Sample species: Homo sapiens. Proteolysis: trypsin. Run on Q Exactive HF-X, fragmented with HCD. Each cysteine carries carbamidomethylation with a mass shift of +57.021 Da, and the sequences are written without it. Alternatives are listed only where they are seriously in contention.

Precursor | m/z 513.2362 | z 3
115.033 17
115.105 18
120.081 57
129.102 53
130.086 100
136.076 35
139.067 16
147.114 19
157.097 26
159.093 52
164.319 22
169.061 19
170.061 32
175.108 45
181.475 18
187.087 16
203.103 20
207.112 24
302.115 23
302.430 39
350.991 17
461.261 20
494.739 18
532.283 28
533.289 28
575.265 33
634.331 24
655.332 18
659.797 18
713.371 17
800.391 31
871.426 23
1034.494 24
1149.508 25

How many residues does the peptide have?
Residue count: 13.

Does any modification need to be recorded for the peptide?
Negative.

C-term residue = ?
That is lysine (K).

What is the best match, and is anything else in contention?
TTWDYASDHGEKK
How sure: almost certain, 99%

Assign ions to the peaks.
147.114 y1+ +K, 713.371 y6+, 800.391 y7+ +S, 871.426 y8+ +A, 1034.494 y9+ +Y, 1149.508 y10+ +D, 575.265 y10++, 203.103 b2+ +TT, 129.102 y1-H2O+, 130.086 y1-NH3+, 659.797 y11-NH3++, 175.108 a2+, 302.115 internal WD, 136.076 imm. Y, 159.093 imm. W

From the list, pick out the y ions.
y1, y6, y7, y8, y9 and y10.

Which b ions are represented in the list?
b2.

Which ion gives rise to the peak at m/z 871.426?
The identity of the m/z 871.426 peak is y8+: the last 8 residues (ASDHGEKK), charge 1+.

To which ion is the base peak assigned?
For m/z 130.086, the assignment is y1-NH3+: the last residue (K), charge 1+ after loss of ammonia.